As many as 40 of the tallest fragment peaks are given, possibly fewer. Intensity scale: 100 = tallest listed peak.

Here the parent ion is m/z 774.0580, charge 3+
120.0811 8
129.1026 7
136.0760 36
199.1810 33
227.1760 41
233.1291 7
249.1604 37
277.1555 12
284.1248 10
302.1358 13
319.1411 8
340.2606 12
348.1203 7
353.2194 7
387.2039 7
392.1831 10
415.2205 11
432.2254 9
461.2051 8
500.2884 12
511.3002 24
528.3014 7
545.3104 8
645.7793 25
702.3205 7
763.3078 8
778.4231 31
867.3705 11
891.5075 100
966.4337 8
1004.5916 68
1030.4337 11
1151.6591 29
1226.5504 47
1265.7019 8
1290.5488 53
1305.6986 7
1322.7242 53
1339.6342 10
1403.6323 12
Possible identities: unidentified

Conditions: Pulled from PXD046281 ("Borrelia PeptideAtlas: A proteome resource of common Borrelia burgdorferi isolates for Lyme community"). The sample originates from Borreliella burgdorferi. Sample conditions: run type: fraction series; strain: B31-5A4; extract: total proteome, high pH reversed-phase fractionation; fraction: fraction 13.